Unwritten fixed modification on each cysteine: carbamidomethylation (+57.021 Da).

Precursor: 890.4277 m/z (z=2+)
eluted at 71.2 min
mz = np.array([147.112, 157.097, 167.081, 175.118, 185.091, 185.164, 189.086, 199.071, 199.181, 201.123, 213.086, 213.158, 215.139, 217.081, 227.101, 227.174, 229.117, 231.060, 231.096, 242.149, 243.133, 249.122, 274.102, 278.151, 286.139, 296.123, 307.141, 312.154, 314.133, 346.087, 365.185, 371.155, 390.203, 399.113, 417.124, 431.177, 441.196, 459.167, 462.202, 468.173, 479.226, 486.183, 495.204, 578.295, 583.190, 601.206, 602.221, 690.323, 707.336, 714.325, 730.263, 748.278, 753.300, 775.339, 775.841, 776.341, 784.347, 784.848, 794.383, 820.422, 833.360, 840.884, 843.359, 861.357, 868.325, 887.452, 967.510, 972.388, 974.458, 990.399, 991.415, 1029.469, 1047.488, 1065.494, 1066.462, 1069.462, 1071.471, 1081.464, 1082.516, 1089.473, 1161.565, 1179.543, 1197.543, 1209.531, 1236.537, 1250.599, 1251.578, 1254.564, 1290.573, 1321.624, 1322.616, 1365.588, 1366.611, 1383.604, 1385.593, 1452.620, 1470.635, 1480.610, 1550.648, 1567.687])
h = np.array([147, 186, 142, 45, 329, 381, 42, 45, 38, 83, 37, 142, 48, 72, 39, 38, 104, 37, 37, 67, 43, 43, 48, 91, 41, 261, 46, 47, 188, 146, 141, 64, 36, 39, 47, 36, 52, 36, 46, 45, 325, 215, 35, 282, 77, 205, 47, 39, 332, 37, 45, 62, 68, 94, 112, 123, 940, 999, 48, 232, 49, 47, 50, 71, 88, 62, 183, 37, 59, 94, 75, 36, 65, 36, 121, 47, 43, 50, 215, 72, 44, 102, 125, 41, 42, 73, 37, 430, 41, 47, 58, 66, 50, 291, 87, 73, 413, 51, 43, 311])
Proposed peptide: VLPSEGDDFLEVNSMK
Confidence: high, 99%
Mods: none | Elemental formula: C77H122N18O28S | Calculated mass: 1778.8397 Da | Mass error: +0.7 ppm | Share of listed intensity explained: 74% | Backbone bonds with an ion: 14 of 15 | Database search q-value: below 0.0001 | Protein: Microtubule cross-linking factor 2 (MTCL2, O94964) | Species: Homo sapiens | Observed mass: 1778.841 Da
Assignments: 147.112 y1; 157.097 int PS-CO; 167.081 int PS-H2O; 185.091 int PS; 185.164 a2; 189.086 int SE-CO; 199.071 int SE-H2O; 201.123 int EV-CO; 213.158 b2; 215.139 int LE-CO; 217.081 int SE; 229.117 int EV; 231.060 int DD; 243.133 int LE; 274.102 int SEG; 278.151 y2; 296.123 int PSE-H2O; 314.133 int PSE; 365.185 y3; 371.155 int PSEG; 390.203 int FLE; 417.124 int EGDD; 462.202 y4-NH3; 479.226 y4; 486.183 int PSEGD; 578.295 y5; 601.206 int PSEGDD; 707.336 y6; 775.339 y14-H2O^2; 775.841 y14-NH3^2; 776.341 y14-NH3^2 iso1; 784.347 y14^2; 784.848 y14^2 iso1; 820.422 y7; 840.884 y15^2; 1065.494 y9-NH3; 1082.516 y9; 1179.543 y10-H2O; 1197.543 y10; 1236.537 y11-H2O; 1254.564 y11; 1365.588 y12-H2O; 1383.604 y12; 1452.620 y13-H2O; 1470.635 y13; 1550.648 y14-NH3; 1567.687 y14

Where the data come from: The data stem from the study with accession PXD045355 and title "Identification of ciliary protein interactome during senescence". The sample comes from Homo sapiens. Experimental condition: strain: RPTEC/TERT1; material: renal proximal tubular epithelial cells; genotype: APEX2 only; extract: streptavidin enrichment of biotinylated proteins. Digested with trypsin. The mass spectrometer was Q Exactive.